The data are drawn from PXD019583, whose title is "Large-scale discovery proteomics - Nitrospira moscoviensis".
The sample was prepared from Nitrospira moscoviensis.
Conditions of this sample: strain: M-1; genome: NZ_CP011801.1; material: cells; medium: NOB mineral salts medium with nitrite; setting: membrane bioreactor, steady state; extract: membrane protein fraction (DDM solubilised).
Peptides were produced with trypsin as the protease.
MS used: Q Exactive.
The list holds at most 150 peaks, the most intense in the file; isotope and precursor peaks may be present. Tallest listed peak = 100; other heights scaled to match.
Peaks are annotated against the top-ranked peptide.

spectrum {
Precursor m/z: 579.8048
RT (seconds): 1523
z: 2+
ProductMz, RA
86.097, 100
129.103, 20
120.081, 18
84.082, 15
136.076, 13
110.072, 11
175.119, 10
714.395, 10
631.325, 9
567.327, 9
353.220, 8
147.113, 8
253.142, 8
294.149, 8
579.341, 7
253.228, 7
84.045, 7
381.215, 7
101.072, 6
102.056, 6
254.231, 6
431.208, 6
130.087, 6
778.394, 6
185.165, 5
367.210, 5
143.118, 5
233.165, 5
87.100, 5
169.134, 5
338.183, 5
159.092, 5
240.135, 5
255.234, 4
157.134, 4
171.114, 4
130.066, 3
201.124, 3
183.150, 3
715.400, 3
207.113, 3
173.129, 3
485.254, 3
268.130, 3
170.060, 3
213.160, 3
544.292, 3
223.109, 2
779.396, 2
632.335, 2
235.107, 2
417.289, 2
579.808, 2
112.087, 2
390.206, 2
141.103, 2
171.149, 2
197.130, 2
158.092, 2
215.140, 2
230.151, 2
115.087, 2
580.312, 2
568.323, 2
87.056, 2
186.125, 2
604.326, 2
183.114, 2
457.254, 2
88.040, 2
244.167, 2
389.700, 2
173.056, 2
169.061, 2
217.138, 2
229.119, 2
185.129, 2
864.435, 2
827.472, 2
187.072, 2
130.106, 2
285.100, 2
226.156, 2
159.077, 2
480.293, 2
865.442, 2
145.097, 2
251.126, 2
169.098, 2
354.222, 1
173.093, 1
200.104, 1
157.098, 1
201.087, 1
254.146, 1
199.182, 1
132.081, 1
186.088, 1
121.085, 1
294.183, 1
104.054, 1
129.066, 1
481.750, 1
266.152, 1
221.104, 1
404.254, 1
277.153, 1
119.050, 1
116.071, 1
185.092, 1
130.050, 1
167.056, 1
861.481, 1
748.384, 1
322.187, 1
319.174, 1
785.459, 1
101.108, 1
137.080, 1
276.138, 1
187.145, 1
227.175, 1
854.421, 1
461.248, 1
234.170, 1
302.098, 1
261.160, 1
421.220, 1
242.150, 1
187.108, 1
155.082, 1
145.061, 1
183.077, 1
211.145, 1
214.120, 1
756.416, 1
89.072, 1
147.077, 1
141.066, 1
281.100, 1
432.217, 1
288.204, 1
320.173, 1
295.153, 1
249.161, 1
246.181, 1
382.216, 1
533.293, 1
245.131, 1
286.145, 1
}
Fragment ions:
ion	m/z
y_1	147.113
y_2	294.149
y_3	431.208
y_4	544.292
y_5	631.325
y_6	778.394
y_6^2	389.700
b_2	169.061
b_3	268.130
b_4	381.215
y_1-H2O	129.103
y_1-NH3	130.087
y_2-CH4SO	230.151
y_2-H2O	276.138
y_3-CH4SO	367.210
y_4-CH4SO	480.293
y_5-CH4SO	567.327
y_6-CH4SO	714.395
a_1	84.045
a_2	141.066
a_3	240.135
a_4	353.220
precursor^2	579.808
internal GV	157.098
internal SL-CO	173.129
internal SL-H2O	183.114
internal VL-CO	185.165
internal SL	201.124
internal FS-CO	207.113
internal VL	213.160
internal LF-CO	233.165
internal FS	235.107
internal LF	261.160
internal HM[Oxidation]	285.100
internal SLH-H2O	320.173
internal SLH	338.183
internal FSLH	485.254
imm. K-NH3	84.082
imm. L/I	86.097
imm. Q	101.072
imm. K	101.108
imm. M	104.054
imm. H	110.072
imm. F	120.081
imm. L/I iso1	87.100
imm. F iso1	121.085
internal LF-CO iso1	234.170
y_2 iso1	295.153
a_4 iso1	354.222
b_4 iso1	382.216
precursor^2 iso1	580.312
y_6-CH4SO iso1	715.400
y_6 iso1	779.396
Top hit: [Gln->pyro-Glu]-QGVLFSLHM[Oxidation]K
Match probability: 99%
PTMs: cyclisation to pyroglutamate on the N-terminus and oxidation on M9 | Elemental formula: C53H83N13O14S | Monoisotopic mass: 1157.5903 Da | Intensity explained: 61% | Bond coverage: 8 of 9 | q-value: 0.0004 | Protein's organism: Nitrospira moscoviensis | Neutral mass: 1157.595 Da